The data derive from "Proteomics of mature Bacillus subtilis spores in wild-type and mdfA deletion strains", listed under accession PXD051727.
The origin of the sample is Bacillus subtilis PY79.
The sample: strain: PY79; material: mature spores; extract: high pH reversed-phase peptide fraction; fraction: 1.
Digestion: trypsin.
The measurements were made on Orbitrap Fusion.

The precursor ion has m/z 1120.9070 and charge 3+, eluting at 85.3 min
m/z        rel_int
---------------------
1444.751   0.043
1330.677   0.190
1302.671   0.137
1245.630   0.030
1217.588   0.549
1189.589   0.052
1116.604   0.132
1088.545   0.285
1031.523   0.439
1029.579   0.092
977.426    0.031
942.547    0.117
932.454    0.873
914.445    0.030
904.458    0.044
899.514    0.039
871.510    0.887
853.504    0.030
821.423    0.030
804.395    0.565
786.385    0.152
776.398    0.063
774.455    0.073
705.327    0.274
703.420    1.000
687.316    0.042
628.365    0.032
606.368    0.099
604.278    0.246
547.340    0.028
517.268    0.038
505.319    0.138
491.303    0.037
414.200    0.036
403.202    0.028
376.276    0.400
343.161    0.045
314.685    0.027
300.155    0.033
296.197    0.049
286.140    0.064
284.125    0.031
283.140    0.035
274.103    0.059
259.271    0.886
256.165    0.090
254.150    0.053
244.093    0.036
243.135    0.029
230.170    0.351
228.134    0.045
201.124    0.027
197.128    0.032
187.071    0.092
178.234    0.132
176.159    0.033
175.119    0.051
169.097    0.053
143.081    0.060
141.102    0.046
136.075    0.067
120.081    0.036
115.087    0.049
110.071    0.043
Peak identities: 376.276 y1 +K[+229.1629] | 505.319 y2 +E | 606.368 y3 +T | 703.420 y4 +P | 774.455 y5 +A | 871.510 y6 +P | 942.547 y7 +A | 1029.579 y8 +S | 1116.604 y9 +S | 1302.671 y11 +GE | 604.278 b4 | 705.327 b5 +T | 804.395 b6 +V | 932.454 b7 +Q | 1031.523 b8 +V | 1088.545 b9 +G | 1217.588 b10 +E | 1330.677 b11 +I | 853.504 y6-H2O | 687.316 b5-H2O | 786.385 b6-H2O | 914.445 b7-H2O | 776.398 a6 | 904.458 a7 | 1189.589 a10 | 141.102 int. AP-CO | 169.097 int. AP | 187.071 int. GE | 201.124 int. TV | 228.134 int. VQ | 243.135 int. EI | 274.103 int. GDT | 286.140 int. VGE | 300.155 int. GEI | 343.161 int. SSAP | 414.200 int. QVGE | 230.170 cleaved tag
Matches:
1) [+229.1629]-DSGDTVQVGEIIGTISEGAGESSAPAPTEK[+229.1629], probability 0.99
Mass error: +0.2 ppm
Share of listed intensity explained: 79%
Backbone bonds with an ion: 18 of 29
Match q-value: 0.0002
Protein match: Dihydrolipoyllysine-residue succinyltransferase component of 2-oxoglutarate dehydrogenase complex (odhB, P16263)
Position in protein: 61-90
Neutral mass: 3359.699 Da
Residues the ladder does not order: D1-D4, I12-A19, G20-E21